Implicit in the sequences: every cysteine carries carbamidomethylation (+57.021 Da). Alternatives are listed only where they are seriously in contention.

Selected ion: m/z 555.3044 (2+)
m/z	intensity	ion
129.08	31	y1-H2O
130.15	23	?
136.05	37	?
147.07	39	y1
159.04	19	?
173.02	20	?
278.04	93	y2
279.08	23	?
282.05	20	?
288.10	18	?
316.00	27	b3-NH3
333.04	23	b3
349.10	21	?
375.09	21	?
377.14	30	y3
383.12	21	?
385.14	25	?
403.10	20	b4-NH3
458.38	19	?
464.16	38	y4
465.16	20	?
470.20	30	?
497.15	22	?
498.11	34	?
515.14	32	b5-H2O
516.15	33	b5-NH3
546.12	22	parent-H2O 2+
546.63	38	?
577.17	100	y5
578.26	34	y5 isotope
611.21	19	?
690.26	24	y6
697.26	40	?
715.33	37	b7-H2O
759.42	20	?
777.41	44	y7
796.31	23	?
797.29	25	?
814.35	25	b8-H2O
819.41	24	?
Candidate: QGFSIISVMK
Confidence: firm, 99%
Modified residues: none; Molecular formula: C50H84N12O14S; Calculated mass: 1108.5951 Da; Cleavages seen: 7 of 9; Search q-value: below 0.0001; Protein: Uncharacterized protein (Tery_1502, Q115N6); Observed mass: 1108.594 Da; Residues the ladder does not order: Q1-F3

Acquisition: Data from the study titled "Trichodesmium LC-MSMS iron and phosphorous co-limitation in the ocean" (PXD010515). This sample is of Trichodesmium erythraeum IMS101 origin. Sample conditions: strain: IMS101. Digested with trypsin. Mass spectrometer: Orbitrap Fusion. MS2 resolution: low (0.5 m/z tolerance).